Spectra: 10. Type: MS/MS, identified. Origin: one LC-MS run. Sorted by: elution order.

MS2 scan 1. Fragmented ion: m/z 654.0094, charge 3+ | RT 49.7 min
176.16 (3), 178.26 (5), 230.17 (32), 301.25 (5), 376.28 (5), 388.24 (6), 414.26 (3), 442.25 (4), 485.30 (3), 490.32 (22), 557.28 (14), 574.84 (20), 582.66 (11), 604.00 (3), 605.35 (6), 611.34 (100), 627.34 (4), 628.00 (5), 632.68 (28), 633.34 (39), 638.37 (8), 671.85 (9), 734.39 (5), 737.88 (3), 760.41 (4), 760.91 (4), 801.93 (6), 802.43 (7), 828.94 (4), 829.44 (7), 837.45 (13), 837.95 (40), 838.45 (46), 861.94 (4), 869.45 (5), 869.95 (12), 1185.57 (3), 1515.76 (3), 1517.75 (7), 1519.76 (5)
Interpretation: [TMT6plex]-M[Oxidation]EDTM[Oxidation]K[TMT6plex]EDNK[TMT6plex] (0.90)
Theoretical neutral mass: 1958.9898 Da
Precursor mass error: +8.5 ppm
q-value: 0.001
Precursor neutral mass: 1959.006 Da
Peak assignments:
- 376.28: y1
- 490.32: y2
- 605.35: y3
- 734.39: y4
- 611.34: y6-NH3++
- 442.25: b2-CH4SO
- 557.28: b3-CH4SO
- 632.68: precursor-CH4SO+++
- 230.17: cleaved tag

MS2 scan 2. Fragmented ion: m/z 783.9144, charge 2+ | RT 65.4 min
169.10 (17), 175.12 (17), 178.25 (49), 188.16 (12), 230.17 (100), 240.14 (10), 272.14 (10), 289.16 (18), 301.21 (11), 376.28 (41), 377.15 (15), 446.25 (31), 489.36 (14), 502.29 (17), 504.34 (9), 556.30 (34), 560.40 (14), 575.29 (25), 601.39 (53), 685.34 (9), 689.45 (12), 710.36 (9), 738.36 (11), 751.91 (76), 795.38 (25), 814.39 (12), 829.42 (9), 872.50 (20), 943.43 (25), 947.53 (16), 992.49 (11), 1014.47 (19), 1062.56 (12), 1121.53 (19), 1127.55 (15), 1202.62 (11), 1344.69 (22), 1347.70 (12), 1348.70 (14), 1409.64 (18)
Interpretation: [TMT6plex]-AGM[Oxidation]DEEEALK[TMT6plex] (0.90)
Theoretical neutral mass: 1565.8013 Da
Precursor mass error: +8.3 ppm
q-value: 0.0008
Precursor neutral mass: 1565.814 Da
Peak assignments:
- 376.28: y1
- 489.36: y2
- 560.40: y3
- 689.45: y4
- 947.53: y6
- 1062.56: y7
- 301.21: b1
- 1202.62: y9-CH4SO
- 556.30: b4-CH4SO
- 685.34: b5-CH4SO
- 814.39: b6-CH4SO
- 943.43: b7-CH4SO
- 1014.47: b8-CH4SO
- 1127.55: b9-CH4SO
- 751.91: precursor-CH4SO++
- 230.17: cleaved tag

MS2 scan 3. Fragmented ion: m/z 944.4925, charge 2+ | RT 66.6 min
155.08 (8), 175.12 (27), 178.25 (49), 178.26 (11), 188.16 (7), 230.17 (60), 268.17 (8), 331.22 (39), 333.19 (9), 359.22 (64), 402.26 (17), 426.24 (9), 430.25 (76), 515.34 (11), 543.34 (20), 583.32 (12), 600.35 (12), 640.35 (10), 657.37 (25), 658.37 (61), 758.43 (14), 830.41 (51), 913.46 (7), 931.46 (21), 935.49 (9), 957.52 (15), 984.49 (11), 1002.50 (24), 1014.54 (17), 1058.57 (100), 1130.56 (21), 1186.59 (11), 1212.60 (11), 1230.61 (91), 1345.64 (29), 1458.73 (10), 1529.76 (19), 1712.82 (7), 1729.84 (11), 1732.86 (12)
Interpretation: [TMT6plex]-EAIDGDTAQTGPGIASR (0.99)
Theoretical neutral mass: 1886.9537 Da
Precursor mass error: +8.9 ppm
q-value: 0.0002
Precursor neutral mass: 1886.970 Da
Peak assignments:
- 175.12: y1
- 333.19: y3
- 600.35: y6
- 657.37: y7
- 758.43: y8
- 957.52: y10
- 1058.57: y11
- 1230.61: y13
- 1345.64: y14
- 1458.73: y15
- 1529.76: y16
- 359.22: b1
- 430.25: b2
- 543.34: b3
- 658.37: b4
- 830.41: b6
- 931.46: b7
- 1002.50: b8
- 1130.56: b9
- 583.32: y6-NH3
- 1212.60: y13-H2O
- 913.46: b7-H2O
- 984.49: b8-H2O
- 331.22: a1
- 402.26: a2
- 515.34: a3
- 935.49: precursor-H2O++
- 155.08: int(GP)
- 268.17: int(PGI)
- 426.24: int(PGIAS)
- 230.17: cleaved tag

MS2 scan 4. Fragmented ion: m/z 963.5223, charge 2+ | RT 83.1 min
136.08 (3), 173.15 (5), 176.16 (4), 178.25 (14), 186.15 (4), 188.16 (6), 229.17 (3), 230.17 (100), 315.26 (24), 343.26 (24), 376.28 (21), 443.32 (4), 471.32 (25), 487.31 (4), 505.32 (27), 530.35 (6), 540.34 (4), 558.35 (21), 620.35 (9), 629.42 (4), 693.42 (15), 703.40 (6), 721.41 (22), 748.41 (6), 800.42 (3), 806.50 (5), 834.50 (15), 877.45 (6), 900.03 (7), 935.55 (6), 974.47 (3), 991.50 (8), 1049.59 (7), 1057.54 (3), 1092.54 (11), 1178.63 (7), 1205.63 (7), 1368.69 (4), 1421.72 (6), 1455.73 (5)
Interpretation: [TMT6plex]-IQSYLTNEQDEK[TMT6plex] (0.99)
Theoretical neutral mass: 1925.0148 Da
Precursor mass error: +7.9 ppm
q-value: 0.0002
Precursor neutral mass: 1925.030 Da
Peak assignments:
- 376.28: y1
- 505.32: y2
- 620.35: y3
- 748.41: y4
- 877.45: y5
- 991.50: y6
- 1092.54: y7
- 1205.63: y8
- 1368.69: y9
- 1455.73: y10
- 343.26: b1
- 471.32: b2
- 558.35: b3
- 721.41: b4
- 834.50: b5
- 935.55: b6
- 1049.59: b7
- 1178.63: b8
- 1421.72: b10
- 487.31: y2-H2O
- 974.47: y6-NH3
- 540.34: b3-H2O
- 703.40: b4-H2O
- 315.26: a1
- 443.32: a2
- 530.35: a3
- 693.42: a4
- 806.50: a5
- 136.08: imm. Y
- 230.17: cleaved tag

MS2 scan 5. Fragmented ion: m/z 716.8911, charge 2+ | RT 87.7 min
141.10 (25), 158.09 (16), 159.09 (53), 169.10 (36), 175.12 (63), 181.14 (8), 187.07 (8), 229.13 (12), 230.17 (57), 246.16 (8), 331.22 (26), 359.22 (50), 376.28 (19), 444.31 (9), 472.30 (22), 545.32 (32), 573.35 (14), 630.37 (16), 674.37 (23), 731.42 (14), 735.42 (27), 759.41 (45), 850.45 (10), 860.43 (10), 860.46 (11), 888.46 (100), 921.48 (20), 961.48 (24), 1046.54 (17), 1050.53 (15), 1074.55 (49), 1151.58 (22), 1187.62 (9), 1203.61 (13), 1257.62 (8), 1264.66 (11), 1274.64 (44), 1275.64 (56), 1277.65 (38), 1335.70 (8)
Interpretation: [TMT6plex]-ELTGEEWLAR (0.99)
Theoretical neutral mass: 1431.7561 Da
Precursor mass error: +8.1 ppm
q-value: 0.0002
Precursor neutral mass: 1431.768 Da
Peak assignments:
- 175.12: y1
- 246.16: y2
- 545.32: y4
- 674.37: y5
- 860.43: y7
- 961.48: y8
- 359.22: b1
- 472.30: b2
- 573.35: b3
- 630.37: b4
- 759.41: b5
- 888.46: b6
- 1187.62: b8
- 158.09: y1-NH3
- 229.13: y2-NH3
- 331.22: a1
- 444.31: a2
- 731.42: a5
- 860.46: a6
- 187.07: int(GE)
- 159.09: imm. W
- 230.17: cleaved tag

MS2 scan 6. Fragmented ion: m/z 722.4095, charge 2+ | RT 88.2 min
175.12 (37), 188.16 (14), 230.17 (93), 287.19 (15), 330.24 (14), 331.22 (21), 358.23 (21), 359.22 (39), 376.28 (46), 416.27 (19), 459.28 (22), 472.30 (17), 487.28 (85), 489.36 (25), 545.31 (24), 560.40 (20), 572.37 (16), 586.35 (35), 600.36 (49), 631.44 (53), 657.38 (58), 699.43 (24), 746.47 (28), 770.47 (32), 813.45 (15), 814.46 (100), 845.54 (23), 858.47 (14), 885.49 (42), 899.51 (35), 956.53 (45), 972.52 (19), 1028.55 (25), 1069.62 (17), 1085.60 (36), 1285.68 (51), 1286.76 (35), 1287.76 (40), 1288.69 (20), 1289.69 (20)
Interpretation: [TMT6plex]-ELNALEEQLR (0.99)
Theoretical neutral mass: 1442.7932 Da
Precursor mass error: +7.8 ppm
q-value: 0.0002
Precursor neutral mass: 1442.804 Da
Peak assignments:
- 175.12: y1
- 416.27: y3
- 545.31: y4
- 858.47: y7
- 972.52: y8
- 1085.60: y9
- 359.22: b1
- 472.30: b2
- 586.35: b3
- 657.38: b4
- 770.47: b5
- 899.51: b6
- 1028.55: b7
- 331.22: a1
- 230.17: cleaved tag

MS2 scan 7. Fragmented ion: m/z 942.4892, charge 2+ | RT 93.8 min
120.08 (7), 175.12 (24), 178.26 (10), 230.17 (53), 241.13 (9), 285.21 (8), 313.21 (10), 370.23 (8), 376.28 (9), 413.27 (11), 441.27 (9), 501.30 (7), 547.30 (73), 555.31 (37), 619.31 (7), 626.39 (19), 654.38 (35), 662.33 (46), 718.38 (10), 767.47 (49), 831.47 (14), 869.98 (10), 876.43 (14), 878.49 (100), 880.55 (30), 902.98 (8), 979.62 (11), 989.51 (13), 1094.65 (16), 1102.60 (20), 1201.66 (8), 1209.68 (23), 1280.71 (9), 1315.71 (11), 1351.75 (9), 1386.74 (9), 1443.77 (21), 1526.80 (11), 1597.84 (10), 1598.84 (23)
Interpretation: [TMT6plex]-M[Oxidation]GANVLIVDDAAFM[Oxidation]R (0.90)
Theoretical neutral mass: 1882.9484 Da
Precursor mass error: +8.2 ppm
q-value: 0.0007
Precursor neutral mass: 1882.964 Da
Peak assignments:
- 175.12: y1
- 619.31: b4
- 718.38: b5
- 831.47: b6
- 547.30: y5-CH4SO
- 662.33: y6-CH4SO
- 876.43: y8-CH4SO
- 989.51: y9-CH4SO
- 1102.60: y10-CH4SO
- 1201.66: y11-CH4SO
- 1315.71: y12-CH4SO
- 1386.74: y13-CH4SO
- 1443.77: y14-CH4SO
- 370.23: b2-CH4SO
- 767.47: b6-CH4SO
- 979.62: b8-CH4SO
- 1094.65: b9-CH4SO
- 1209.68: b10-CH4SO
- 1280.71: b11-CH4SO
- 1351.75: b12-CH4SO
- 120.08: imm. F
- 230.17: cleaved tag

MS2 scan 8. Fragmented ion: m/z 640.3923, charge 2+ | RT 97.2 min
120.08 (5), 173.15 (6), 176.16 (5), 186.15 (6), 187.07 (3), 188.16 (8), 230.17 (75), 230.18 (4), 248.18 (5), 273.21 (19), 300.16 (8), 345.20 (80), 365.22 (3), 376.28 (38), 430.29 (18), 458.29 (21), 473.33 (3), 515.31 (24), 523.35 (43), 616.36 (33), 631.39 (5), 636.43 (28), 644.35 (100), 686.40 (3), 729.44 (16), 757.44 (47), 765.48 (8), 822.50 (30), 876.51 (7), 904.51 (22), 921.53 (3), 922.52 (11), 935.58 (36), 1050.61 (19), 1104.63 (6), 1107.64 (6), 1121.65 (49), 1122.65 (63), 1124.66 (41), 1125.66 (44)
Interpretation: [TMT6plex]-DLGEIFK[TMT6plex] (0.99)
Theoretical neutral mass: 1278.7589 Da
Precursor mass error: +8.7 ppm
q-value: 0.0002
Precursor neutral mass: 1278.770 Da
Peak assignments:
- 376.28: y1
- 523.35: y2
- 636.43: y3
- 765.48: y4
- 822.50: y5
- 935.58: y6
- 345.20: b1
- 458.29: b2
- 515.31: b3
- 644.35: b4
- 757.44: b5
- 904.51: b6
- 430.29: a2
- 616.36: a4
- 729.44: a5
- 876.51: a6
- 631.39: precursor-H2O++
- 187.07: int(GE)
- 300.16: int(LGE)
- 120.08: imm. F
- 230.17: cleaved tag

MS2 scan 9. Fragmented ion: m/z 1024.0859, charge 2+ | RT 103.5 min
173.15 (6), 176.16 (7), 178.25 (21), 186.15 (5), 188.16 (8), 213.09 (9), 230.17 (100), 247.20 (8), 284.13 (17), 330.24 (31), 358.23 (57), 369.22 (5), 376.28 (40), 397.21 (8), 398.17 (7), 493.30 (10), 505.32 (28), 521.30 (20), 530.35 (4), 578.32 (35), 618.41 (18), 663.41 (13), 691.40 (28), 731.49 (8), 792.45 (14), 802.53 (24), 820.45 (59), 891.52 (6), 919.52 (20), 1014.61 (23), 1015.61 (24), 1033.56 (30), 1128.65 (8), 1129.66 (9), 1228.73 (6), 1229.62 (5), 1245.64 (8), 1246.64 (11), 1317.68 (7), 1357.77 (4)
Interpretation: [TMT6plex]-QYGLEVNPDALIEK[TMT6plex] (0.99)
Theoretical neutral mass: 2046.1403 Da
Precursor mass error: +8.3 ppm
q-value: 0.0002
Precursor neutral mass: 2046.157 Da
Peak assignments:
- 376.28: y1
- 505.32: y2
- 618.41: y3
- 731.49: y4
- 802.53: y5
- 1014.61: y7
- 1128.65: y8
- 358.23: b1
- 521.30: b2
- 578.32: b3
- 691.40: b4
- 820.45: b5
- 919.52: b6
- 1033.56: b7
- 1245.64: b9
- 330.24: a1
- 493.30: a2
- 663.41: a4
- 792.45: a5
- 891.52: a6
- 213.09: int(PD)
- 284.13: int(PDA)
- 397.21: int(PDAL)
- 398.17: int(NPDA)
- 230.17: cleaved tag
- 1015.61: y7 M+1
- 1129.66: y8 M+1
- 1246.64: b9 M+1

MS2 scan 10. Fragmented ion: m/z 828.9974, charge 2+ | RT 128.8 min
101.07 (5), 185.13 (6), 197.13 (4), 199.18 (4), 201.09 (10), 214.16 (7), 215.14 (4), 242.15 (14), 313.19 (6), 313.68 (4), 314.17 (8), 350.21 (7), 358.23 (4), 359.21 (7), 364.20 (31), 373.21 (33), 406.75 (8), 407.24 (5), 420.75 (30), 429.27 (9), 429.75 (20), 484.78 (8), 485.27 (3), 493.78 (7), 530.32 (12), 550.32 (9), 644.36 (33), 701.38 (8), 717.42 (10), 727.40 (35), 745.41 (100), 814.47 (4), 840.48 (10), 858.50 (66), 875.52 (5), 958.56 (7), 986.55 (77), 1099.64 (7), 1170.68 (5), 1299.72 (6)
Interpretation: [TMT6plex]-GAATNTIQIAELLL (0.99)
Theoretical neutral mass: 1655.9661 Da
Precursor mass error: +8.5 ppm
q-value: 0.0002
Precursor neutral mass: 1655.980 Da
Peak assignments:
- 358.23: b2
- 429.27: b3
- 530.32: b4
- 644.36: b5
- 745.41: b6
- 858.50: b7
- 986.55: b8
- 1099.64: b9
- 1170.68: b10
- 1299.72: b11
- 727.40: b6-H2O
- 840.48: b7-H2O
- 717.42: a6
- 958.56: a8
- 185.13: int(IA)
- 197.13: int(TI-H2O)
- 201.09: int(AE)
- 214.16: int(IQ-CO)
- 215.14: int(TI)
- 242.15: int(IQ)
- 313.19: int(QIA)
- 314.17: int(IAE)
- 101.07: imm. Q

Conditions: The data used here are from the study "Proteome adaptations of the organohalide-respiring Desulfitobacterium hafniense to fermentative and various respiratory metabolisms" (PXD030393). Biological source: Desulfitobacterium hafniense DCB-2. Sample conditions: strain: DCB-2; material: cells; extract: OFF-Gel peptide fraction; fraction: 01. Protein cleavage by trypsin. The instrument was Orbitrap Fusion Lumos, and the fragmentation method was HCD.